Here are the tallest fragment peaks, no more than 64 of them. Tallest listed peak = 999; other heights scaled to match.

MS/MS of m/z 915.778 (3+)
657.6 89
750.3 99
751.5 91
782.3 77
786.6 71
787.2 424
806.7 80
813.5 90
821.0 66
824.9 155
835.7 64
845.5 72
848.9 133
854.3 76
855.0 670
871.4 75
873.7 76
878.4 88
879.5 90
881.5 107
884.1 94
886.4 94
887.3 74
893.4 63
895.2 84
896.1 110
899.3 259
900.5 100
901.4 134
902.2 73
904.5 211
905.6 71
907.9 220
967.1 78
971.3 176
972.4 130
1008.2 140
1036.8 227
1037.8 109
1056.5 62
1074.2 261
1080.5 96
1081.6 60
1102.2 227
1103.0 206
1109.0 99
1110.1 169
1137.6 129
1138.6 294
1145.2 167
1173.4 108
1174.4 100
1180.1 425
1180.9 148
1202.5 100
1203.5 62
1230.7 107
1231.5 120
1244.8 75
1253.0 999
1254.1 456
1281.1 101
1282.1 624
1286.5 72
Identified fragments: {"787.2": "b8-H2O", "1102.2": "y18²⁺", "1036.8": "y17²⁺", "971.3": "y16²⁺", "1137.6": "y19²⁺", "1173.4": "y20²⁺", "1230.7": "y21²⁺", "1281.1": "y22²⁺", "813.5": "y7", "806.7": "y13²⁺", "967.1": "b17²⁺", "845.5": "b15²⁺", "1056.5": "y9"}
Leading candidate: AITDAAMMAEELKK[+57.0215]EQDTSAHLER
Confidence: 0.25
Competing matches: AITDAAMMAEELK[+57.0215]KEQDTSAHLER (0.25); AITDAAMMAEELKKE[+57.0215]QDTSAHLER (0.15); AITDAAMMAEE[+57.0215]LKKEQDTSAHLER (0.05); something unlisted (0.30)
The doubt is over which residue is modified.
Precursor neutral mass: 2744.312 Da

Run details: The sample was taken from Mus musculus. Proteolysis: trypsin. Which instrument? LTQ Orbitrap Elite. Fragment masses are of low resolution, good to about 0.5 m/z.